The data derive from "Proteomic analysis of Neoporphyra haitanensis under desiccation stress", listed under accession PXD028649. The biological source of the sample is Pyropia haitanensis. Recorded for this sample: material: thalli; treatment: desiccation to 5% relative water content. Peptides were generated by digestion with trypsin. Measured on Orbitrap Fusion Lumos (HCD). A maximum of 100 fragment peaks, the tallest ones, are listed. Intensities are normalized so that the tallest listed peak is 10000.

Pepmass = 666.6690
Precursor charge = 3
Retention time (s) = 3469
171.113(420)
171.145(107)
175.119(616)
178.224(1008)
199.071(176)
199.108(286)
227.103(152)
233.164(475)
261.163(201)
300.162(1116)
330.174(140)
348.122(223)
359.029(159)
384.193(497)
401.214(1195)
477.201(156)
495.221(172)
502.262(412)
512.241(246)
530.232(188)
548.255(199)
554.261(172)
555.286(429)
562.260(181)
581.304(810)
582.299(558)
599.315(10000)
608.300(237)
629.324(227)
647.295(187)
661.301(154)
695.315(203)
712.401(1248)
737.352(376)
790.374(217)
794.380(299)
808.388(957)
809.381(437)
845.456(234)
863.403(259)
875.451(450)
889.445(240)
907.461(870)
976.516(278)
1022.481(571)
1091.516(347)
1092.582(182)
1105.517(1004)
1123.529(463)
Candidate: IFSLM(+15.99)EAVDTYIPTPER, near certain
Elemental formula: C90H140N20O29S
Calculated monoisotopic mass: 1996.9816 Da
Precursor mass error: +1.8 ppm
Intensity explained: 82%
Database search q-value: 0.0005
Order not fixed by the main ion series: I1-F2, S3-M5, P15-E16
Fragment matches:
internal-AV: 171.113
y1: 175.119
internal-PT: 199.108
internal-PE: 227.103
a2: 233.164
b2: 261.163
y5(2+): 300.162
internal-M(+15.99)EA: 348.122
y3-NH3: 384.193
y3: 401.214
internal-SLM(+15.99)E: 477.201
y4: 502.262
y5-H2O: 581.304
y5-NH3: 582.299
y5: 599.315
b5: 608.300
y6: 712.401
b6: 737.352
b7-H2O: 790.374
b7: 808.388
y7: 875.451
b8-H2O: 889.445
b8: 907.461
y8: 976.516
b9: 1022.481
y9: 1091.516
b10-H2O: 1105.517
b10: 1123.529